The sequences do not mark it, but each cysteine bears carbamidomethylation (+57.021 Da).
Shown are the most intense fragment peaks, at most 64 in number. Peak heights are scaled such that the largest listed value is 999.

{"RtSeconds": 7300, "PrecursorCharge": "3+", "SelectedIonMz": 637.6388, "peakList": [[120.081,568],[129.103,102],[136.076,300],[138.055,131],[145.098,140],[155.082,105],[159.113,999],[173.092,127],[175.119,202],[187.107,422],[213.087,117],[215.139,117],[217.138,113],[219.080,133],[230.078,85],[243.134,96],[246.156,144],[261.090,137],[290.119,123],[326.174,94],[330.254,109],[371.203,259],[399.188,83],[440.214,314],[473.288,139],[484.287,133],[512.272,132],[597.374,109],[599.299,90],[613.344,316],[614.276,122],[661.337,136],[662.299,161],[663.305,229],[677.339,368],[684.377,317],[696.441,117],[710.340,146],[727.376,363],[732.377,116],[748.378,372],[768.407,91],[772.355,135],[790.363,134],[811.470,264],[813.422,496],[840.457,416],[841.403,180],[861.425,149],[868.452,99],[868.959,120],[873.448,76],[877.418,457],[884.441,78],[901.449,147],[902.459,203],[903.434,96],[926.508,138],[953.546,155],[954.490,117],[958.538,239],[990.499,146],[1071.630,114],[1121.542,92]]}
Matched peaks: 159.113 (a2), 175.119 (y1), 187.107 (b2), 246.156 (y2), 399.188 (b4-H2O), 473.288 (y4), 512.272 (b5-H2O), 613.344 (y6-CH4SO), 677.339 (y6), 684.377 (y7-CH4SO), 748.378 (y7), 772.355 (b7-H2O), 790.363 (b7), 813.422 (y8-CH4SO), 877.418 (y8), 903.434 (y16-H2O++), 926.508 (y9-CH4SO), 990.499 (y9), 1121.542 (y10)
Candidates, best first: {"SVETLMEMIEAGM[+15.9949]NIAR": 0.99}
Modifications: oxidation on M13; Formula: C78H135N21O28S3; Intensity explained: 41%; Cleavages seen: 9 of 16; Order not shown by the fragments: S1-V2, E3-E7, G12-M13, N14-I15

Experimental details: Protease used: trypsin. MS instrument: Q Exactive HF.